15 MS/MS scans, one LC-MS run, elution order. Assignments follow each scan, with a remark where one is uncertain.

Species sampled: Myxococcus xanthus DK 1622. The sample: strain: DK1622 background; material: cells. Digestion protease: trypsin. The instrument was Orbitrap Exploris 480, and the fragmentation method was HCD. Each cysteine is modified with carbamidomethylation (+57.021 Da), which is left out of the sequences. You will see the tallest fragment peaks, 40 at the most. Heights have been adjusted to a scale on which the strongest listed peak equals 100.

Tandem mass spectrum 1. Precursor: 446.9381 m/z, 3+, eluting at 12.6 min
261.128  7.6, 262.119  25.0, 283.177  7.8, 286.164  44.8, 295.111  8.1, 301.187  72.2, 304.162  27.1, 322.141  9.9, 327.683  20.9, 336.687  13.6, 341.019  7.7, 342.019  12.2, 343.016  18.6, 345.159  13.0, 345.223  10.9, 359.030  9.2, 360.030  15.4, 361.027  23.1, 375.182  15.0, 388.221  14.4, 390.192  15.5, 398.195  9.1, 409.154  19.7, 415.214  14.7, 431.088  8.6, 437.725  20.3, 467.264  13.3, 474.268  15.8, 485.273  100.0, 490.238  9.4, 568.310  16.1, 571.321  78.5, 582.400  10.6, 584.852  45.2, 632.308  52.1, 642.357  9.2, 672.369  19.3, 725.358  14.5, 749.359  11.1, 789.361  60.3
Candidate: AVSLEEKPLKPK
Assignment confidence: uncertain
What each peak is:
| m/z | ion |
|---|---|
| 582.40 | y5 |
| 584.85 | y10 2+ |
Another precursor seems to contribute: NFM(ox)PSPGK, 2+, precursor 447.21. Ions: b2 262.12, y3 301.19, y4 388.22, b3 409.15, y5 485.27, y6 632.31

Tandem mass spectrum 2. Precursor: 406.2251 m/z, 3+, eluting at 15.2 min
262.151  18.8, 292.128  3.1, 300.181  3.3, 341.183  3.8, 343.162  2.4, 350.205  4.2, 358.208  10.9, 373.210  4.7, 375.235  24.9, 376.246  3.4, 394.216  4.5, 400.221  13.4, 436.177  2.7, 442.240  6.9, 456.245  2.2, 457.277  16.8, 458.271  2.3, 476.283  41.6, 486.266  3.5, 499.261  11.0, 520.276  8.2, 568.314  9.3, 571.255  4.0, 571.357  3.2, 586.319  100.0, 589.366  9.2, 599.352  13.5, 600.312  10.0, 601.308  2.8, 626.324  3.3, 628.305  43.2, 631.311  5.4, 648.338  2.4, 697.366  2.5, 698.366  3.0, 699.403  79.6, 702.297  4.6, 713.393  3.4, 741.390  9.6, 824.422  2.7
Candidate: GRVEGELTLSR
Assignment confidence: secure
PTMs: none
Formula: C50H89N17O18
Calculated mass: 1215.6571 Da
Precursor error: -3.0 ppm
Order taken from the database: G1-E4, S10-R11
What each peak is:
| m/z | ion |
|---|---|
| 262.15 | y2 |
| 375.24 | y3 |
| 476.28 | y4 |
| 589.37 | y5 |
| 442.24 | b4 |
| 499.26 | b5 |
| 628.31 | b6 |
| 741.39 | b7 |
| 358.21 | y3-NH3 |
| 458.27 | y4-H2O |
| 571.36 | y5-H2O |
| 824.42 | b8-H2O |
| 600.31 | a6 |
| 713.39 | a7 |
| 400.22 | parent-H2O 3+ |

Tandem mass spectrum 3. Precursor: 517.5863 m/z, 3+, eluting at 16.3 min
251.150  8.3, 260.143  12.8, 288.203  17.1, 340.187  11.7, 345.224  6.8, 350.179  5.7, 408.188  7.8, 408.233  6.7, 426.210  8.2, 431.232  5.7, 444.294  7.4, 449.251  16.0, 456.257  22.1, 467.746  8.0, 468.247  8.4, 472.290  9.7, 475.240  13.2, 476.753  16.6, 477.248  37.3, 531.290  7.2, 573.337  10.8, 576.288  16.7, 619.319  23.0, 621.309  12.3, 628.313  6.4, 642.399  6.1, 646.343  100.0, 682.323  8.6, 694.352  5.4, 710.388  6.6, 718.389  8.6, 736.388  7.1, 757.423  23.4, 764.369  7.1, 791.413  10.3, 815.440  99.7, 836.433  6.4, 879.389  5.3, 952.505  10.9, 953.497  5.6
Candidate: EKDISVDSTTWNR
Assignment confidence: probable
PTMs: none
Formula: C65H103N19O25
Calculated mass: 1549.7372 Da
Precursor error: -0.1 ppm
Order taken from the database: E1-V6, S8-T9, W11-R13
What each peak is:
| m/z | ion |
|---|---|
| 475.24 | y3 |
| 576.29 | y4 |
| 764.37 | y6 |
| 879.39 | y7 |
| 468.25 | b4-H2O |
Another precursor seems to contribute: MKPEIHPVYPPSR, 3+, precursor 517.61. Ions: b2 260.14, y4 456.26, y5 619.32, y6 718.39, y7 815.44, y8 952.51

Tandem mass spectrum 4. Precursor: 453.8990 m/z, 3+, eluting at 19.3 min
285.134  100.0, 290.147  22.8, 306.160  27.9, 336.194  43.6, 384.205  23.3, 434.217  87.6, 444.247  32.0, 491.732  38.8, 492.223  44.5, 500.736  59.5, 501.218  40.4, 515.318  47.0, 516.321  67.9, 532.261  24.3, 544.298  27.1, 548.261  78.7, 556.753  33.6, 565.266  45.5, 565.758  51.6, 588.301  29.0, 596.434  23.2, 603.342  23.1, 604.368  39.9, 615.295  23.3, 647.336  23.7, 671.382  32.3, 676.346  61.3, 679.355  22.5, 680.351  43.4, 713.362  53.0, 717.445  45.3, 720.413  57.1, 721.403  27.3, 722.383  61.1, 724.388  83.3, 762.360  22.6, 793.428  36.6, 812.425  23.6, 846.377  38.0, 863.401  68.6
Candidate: LVFHTDVNGAMR
Assignment confidence: secure
PTMs: none
Formula: C59H94N18O17S
Calculated mass: 1358.6765 Da
Precursor error: -1.0 ppm
Order taken from the database: L1-F3, G9-A10, M11-R12
What each peak is:
| m/z | ion |
|---|---|
| 306.16 | y2 |
| 434.22 | y4 |
| 548.26 | y5 |
| 647.34 | y6 |
| 762.36 | y7 |
| 863.40 | y8 |
| 500.74 | y9 2+ |
| 713.36 | b6 |
| 812.43 | b7 |
| 846.38 | y8-NH3 |
| 491.73 | y9-H2O 2+ |
| 492.22 | y9-NH3 2+ |
| 565.27 | y10-H2O 2+ |
| 565.76 | y10-NH3 2+ |
| 615.30 | y11-NH3 2+ |
| 680.35 | parent 2+ |
| 384.21 | internal-VFH |

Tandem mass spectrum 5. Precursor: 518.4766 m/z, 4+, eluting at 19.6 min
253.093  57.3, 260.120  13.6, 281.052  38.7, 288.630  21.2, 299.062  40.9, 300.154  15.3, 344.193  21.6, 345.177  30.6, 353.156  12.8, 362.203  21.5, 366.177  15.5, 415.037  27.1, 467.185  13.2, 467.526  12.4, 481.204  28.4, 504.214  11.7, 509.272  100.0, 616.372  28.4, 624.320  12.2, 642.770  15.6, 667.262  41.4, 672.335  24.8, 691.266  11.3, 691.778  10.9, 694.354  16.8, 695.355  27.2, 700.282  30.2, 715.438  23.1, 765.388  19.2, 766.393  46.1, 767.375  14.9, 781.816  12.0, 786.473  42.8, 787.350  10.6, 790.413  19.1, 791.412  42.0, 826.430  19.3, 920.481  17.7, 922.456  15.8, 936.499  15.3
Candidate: DHLDYHKDMEDYFQSK
Assignment confidence: probable
PTMs: none
Formula: C91H127N23O31S
Calculated mass: 2069.8789 Da
Precursor error: -0.8 ppm
Order taken from the database: D1-H2, Y5-E10, Q14-K16
What each peak is:
| m/z | ion |
|---|---|
| 362.20 | y3 |
| 509.27 | y4 |
| 672.34 | y5 |
| 253.09 | b2 |
| 366.18 | b3 |
| 481.20 | b4 |
| 642.77 | b10 2+ |
| 700.28 | b11 2+ |
| 781.82 | b12 2+ |
| 344.19 | y3-H2O |
| 345.18 | y3-NH3 |
| 504.21 | b8-NH3 2+ |
Another precursor seems to contribute: HNTPCGVAVDAALVK, 3+, precursor 517.94. Ions: b3 353.16, b6 667.26, y7 715.44, y8 786.47

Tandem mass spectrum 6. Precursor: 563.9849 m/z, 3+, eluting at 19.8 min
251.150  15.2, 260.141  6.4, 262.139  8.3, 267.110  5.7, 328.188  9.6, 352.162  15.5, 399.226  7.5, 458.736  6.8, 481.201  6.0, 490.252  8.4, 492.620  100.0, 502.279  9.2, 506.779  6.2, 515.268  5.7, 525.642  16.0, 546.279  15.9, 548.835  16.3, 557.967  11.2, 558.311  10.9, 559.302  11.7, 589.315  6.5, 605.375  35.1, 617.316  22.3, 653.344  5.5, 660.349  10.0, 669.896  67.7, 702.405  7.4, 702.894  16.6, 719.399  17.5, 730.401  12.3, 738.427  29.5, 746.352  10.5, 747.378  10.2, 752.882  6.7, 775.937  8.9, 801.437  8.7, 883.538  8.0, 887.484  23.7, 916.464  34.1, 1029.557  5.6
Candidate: DVHELGRPVTALQVR
Assignment confidence: probable
PTMs: none
Formula: C73H124N24O22
Calculated mass: 1688.9322 Da
Precursor error: +0.4 ppm
Order taken from the database: G6-R7, P8-R15
What each peak is:
| m/z | ion |
|---|---|
| 883.54 | y8 |
| 548.84 | y10 2+ |
| 605.38 | y11 2+ |
| 669.90 | y12 2+ |
| 738.43 | y13 2+ |
| 492.62 | y13 3+ |
| 525.64 | y14 3+ |
| 352.16 | b3 |
| 481.20 | b4 |
| 558.31 | parent-NH3 3+ |
Another precursor seems to contribute: VLDALAYAHR, 2+, precursor 564.81. Ions: b3 328.19, b4 399.23, y4 546.28, y5 617.32, y6 730.40, y7 801.44, y8 916.46

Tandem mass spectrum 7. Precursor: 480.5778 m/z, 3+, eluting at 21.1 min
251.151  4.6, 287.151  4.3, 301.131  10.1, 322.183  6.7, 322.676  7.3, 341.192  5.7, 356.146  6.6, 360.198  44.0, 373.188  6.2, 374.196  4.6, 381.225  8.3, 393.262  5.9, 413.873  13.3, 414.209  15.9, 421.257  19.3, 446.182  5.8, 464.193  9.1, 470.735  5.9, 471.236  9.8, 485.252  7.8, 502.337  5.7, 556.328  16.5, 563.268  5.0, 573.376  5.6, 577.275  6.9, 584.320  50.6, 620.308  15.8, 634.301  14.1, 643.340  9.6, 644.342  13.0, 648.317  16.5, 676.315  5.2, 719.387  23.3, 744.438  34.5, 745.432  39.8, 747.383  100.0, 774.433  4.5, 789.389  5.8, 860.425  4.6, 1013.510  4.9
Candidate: LSPEEIENFPHK
Assignment confidence: probable
PTMs: none
Formula: C65H98N16O21
Calculated mass: 1438.7092 Da
Precursor error: +1.6 ppm
Order taken from the database: L1-S2, P3-E4, E5-F9, P10-K12
What each peak is:
| m/z | ion |
|---|---|
| 381.23 | y3 |
| 1013.51 | y8 |
| 620.31 | y10 2+ |
| 413.87 | y10 3+ |
| 563.27 | y9-NH3 2+ |
| 414.21 | y10 3+ 13C |

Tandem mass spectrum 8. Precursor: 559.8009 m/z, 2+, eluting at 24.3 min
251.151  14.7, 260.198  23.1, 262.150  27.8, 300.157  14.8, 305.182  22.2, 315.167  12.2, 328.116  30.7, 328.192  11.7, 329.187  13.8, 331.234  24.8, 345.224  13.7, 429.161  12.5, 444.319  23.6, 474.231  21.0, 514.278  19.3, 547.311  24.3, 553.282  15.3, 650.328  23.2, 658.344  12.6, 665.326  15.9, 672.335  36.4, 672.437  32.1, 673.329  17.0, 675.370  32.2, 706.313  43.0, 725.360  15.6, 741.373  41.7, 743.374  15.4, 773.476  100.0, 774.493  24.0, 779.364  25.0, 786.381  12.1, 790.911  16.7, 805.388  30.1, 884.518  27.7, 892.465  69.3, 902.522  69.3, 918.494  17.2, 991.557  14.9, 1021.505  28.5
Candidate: DTETIDIALK
Assignment confidence: secure
PTMs: none
Formula: C48H83N11O19
Calculated mass: 1117.5867 Da
Precursor error: +0.5 ppm
Order taken from the database: D1-T2, I5-D6, L9-K10
What each peak is:
| m/z | ion |
|---|---|
| 260.20 | y2 |
| 331.23 | y3 |
| 444.32 | y4 |
| 672.44 | y6 |
| 773.48 | y7 |
| 902.52 | y8 |
| 884.52 | y8-H2O |
| 328.12 | b3-H2O |
| 429.16 | b4-H2O |
| 300.16 | internal-DIA |

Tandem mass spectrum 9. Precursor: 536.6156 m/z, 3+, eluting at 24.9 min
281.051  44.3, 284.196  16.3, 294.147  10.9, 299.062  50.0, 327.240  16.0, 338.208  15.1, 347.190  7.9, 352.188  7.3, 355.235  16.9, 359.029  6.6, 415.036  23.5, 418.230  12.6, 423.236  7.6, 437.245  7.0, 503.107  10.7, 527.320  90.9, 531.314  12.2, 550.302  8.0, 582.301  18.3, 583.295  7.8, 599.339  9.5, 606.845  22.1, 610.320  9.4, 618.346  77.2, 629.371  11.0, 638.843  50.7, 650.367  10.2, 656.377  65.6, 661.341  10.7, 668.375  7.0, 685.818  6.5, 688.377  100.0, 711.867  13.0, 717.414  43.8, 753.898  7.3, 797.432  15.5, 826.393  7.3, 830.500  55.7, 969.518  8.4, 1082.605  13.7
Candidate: TMVISRPDLMGLM(ox)K
Assignment confidence: favoured
Other contenders: TMVISRPDLM(ox)GLMK, outside chance
Same sequence; the site is what is uncertain.
What each peak is, assuming the first:
| m/z | ion |
|---|---|
| 294.15 | y2 |
| 582.30 | y10 2+ |
| 638.84 | y11 2+ |
| 753.90 | y13 2+ |
| 688.38 | b6 |
| 550.30 | y10-CH4SO 2+ |
| 606.85 | y11-CH4SO 2+ |
Another precursor seems to contribute: QLLVSLAAEK, 2+, precursor 536.33. Ions: b3 355.24, y4 418.23, y5 531.31, y6 618.35, y7 717.41, y8 830.50

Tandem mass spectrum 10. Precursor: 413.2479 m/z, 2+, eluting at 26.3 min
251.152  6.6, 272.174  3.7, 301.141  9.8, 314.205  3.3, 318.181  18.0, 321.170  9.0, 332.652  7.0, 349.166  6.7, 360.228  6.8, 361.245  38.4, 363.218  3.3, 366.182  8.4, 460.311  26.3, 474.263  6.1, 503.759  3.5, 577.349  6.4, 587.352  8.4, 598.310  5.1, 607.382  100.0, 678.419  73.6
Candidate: FAFVITK
Assignment confidence: secure
PTMs: none
Formula: C42H64N8O9
Calculated mass: 824.4796 Da
Precursor error: +2.0 ppm
Order taken from the database: I5-K7
What each peak is:
| m/z | ion |
|---|---|
| 361.25 | y3 |
| 460.31 | y4 |
| 607.38 | y5 |
| 678.42 | y6 |
| 366.18 | b3 |
| 318.18 | internal-AFV |
| 360.23 | internal-FVI |

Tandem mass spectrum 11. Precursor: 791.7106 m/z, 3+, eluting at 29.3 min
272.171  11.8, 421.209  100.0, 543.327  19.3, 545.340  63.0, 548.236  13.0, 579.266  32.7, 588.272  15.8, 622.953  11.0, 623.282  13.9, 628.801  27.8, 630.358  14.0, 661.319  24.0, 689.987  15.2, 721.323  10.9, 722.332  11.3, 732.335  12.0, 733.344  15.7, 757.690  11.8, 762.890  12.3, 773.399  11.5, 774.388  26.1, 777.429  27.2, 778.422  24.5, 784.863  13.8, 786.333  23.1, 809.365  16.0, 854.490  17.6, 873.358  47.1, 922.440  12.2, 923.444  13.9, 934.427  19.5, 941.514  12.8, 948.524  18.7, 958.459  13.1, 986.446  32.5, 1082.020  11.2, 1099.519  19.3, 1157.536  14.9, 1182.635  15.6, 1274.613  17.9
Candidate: YADQDKVNPGSVILSGEM(ox)MFR
Assignment confidence: uncertain
Other contenders: YADQDKVNPGSVILSGEMM(ox)FR, outside chance
Same sequence; the site is what is uncertain.
What each peak is, assuming the first:
| m/z | ion |
|---|---|
| 786.33 | y6 |
| 873.36 | y7 |
| 986.45 | y8 |
| 1099.52 | y9 |
| 721.32 | b6 |
| 934.43 | b8 |
| 588.27 | b11 2+ |
| 1274.61 | b12 |
| 722.33 | y6-CH4SO |
| 809.37 | y7-CH4SO |
| 1157.54 | b11-H2O |
| 579.27 | b11-H2O 2+ |
| 628.80 | b12-H2O 2+ |

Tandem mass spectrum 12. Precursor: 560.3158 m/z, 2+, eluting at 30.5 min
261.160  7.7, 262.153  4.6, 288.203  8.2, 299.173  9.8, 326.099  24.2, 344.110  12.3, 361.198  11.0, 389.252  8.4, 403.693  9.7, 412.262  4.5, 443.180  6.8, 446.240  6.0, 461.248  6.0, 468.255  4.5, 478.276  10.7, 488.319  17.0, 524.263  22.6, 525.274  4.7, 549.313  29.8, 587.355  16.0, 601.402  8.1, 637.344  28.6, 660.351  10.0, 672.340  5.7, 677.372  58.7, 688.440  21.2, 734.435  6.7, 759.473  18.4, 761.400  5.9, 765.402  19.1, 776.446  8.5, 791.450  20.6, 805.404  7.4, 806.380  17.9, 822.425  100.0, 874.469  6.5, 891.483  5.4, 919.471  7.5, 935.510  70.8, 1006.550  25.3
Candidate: LALGQLYWR
Assignment confidence: probable
PTMs: none
Formula: C54H82N14O12
Calculated mass: 1118.6237 Da
Precursor error: -5.9 ppm
Order taken from the database: W8-R9
What each peak is:
| m/z | ion |
|---|---|
| 361.20 | y2 |
| 524.26 | y3 |
| 637.34 | y4 |
| 765.40 | y5 |
| 822.43 | y6 |
| 935.51 | y7 |
| 468.26 | y7 2+ |
| 1006.55 | y8 |
| 805.40 | y6-NH3 |
| 299.17 | internal-LGQ |
Another precursor seems to contribute: SPGAHLNELASLVTIR, 3+, precursor 559.98. Ions: y2 288.20, y3 389.25, y4 488.32, y5 601.40, y6 688.44, y7 759.47, b8 806.38

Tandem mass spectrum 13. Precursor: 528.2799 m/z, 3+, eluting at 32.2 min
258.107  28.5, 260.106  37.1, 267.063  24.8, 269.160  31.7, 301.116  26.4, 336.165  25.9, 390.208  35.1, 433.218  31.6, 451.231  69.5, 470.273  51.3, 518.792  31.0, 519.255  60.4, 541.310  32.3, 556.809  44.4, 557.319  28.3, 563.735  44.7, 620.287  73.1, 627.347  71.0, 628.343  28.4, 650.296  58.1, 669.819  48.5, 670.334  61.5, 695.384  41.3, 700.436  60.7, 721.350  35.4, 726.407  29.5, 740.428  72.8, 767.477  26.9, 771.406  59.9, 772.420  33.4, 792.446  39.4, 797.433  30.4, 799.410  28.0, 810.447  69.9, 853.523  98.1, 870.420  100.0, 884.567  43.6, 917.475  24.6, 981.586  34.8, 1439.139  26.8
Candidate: NGEAVMQLLTELHK
Assignment confidence: probable
PTMs: none
Formula: C68H115N19O22S
Calculated mass: 1581.8185 Da
Precursor error: -0.4 ppm
Order taken from the database: N1-E3, A4-V5, T10-K14
What each peak is:
| m/z | ion |
|---|---|
| 627.35 | y5 |
| 740.43 | y6 |
| 853.52 | y7 |
| 981.59 | y8 |
| 556.81 | y9 2+ |
| 301.12 | b3 |

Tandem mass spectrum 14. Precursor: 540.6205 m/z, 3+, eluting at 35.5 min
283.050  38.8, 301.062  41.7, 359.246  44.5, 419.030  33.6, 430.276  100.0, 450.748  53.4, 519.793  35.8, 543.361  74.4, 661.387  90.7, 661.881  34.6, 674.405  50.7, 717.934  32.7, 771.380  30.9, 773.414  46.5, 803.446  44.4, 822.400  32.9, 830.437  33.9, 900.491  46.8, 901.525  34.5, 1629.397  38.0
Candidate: VTAVDFSPEMIAALR
Assignment confidence: probable
PTMs: none
Formula: C72H118N18O22S
Calculated mass: 1618.8389 Da
Precursor error: +0.5 ppm
Order taken from the database: V1-S7, A13-R15
What each peak is:
| m/z | ion |
|---|---|
| 359.25 | y3 |
| 430.28 | y4 |
| 543.36 | y5 |
| 674.41 | y6 |
| 803.45 | y7 |
| 900.49 | y8 |
| 450.75 | y8 2+ |

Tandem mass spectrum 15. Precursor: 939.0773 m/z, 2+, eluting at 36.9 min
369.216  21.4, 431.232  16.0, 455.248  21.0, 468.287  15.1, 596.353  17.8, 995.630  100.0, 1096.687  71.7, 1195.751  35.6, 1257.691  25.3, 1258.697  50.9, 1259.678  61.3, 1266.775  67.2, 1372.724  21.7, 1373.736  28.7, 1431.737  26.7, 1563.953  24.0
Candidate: LTVPTVAVTPVVTPILTR
Assignment confidence: probable
PTMs: none
Formula: C87H153N21O24
Calculated mass: 1876.1397 Da
Precursor error: +0.2 ppm
Order taken from the database: L1-V3, P4-V6, P10-R18
What each peak is:
| m/z | ion |
|---|---|
| 995.63 | y9 |
| 1096.69 | y10 |
| 1195.75 | y11 |
| 1266.78 | y12 |
| 1563.95 | y15 |
| 369.22 | internal-PTVA |
| 468.29 | internal-PTVAV |